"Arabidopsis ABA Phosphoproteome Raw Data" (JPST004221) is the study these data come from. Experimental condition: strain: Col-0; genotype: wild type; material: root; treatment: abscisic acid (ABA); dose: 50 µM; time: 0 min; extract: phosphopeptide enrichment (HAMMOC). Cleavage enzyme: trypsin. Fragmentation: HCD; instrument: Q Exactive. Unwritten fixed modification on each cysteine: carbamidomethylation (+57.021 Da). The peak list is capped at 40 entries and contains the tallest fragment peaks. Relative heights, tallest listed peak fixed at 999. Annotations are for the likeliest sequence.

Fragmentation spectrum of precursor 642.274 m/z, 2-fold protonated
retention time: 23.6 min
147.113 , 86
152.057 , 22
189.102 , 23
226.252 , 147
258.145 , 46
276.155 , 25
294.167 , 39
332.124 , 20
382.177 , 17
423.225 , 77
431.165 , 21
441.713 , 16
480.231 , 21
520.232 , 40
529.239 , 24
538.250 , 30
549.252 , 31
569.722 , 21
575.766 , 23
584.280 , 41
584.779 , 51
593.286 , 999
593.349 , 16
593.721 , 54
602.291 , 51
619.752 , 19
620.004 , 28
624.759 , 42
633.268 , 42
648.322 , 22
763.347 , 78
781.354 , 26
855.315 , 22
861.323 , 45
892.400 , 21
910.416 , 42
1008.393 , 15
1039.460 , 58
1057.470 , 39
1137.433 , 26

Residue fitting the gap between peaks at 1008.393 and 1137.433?
Observed 129.040, residue mass 129.043, matched to glutamate (E).

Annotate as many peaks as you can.
147.113 [y1]; 276.155 [y2]; 423.225 [y3]; 538.250 [y4]; 294.167 [b2]; 480.231 [b4]; 861.323 [b7]; 431.165 [b7²⁺]; 1008.393 [b8]; 1137.433 [b9]; 258.145 [y2-H2O]; 892.400 [y8-H3PO4]; 549.252 [b5-H3PO4]; 648.322 [b6-H3PO4]; 763.347 [b7-H3PO4]; 382.177 [b7-H3PO4²⁺]; 910.416 [b8-H3PO4]; 1039.460 [b9-H3PO4]; 593.286 [p-H3PO4²⁺]; 633.268 [p-H2O²⁺]

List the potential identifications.
HRGES(ph)VDFEK, 99%

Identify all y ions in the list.
y1, y2, y3 and y4.

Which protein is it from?
WPP domain-interacting protein 1 (WIP1, Q8GXA4), residues 213 to 222; the same sequence is also encoded elsewhere (other genes: 1).

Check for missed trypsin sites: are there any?
Missed after R2; count 1.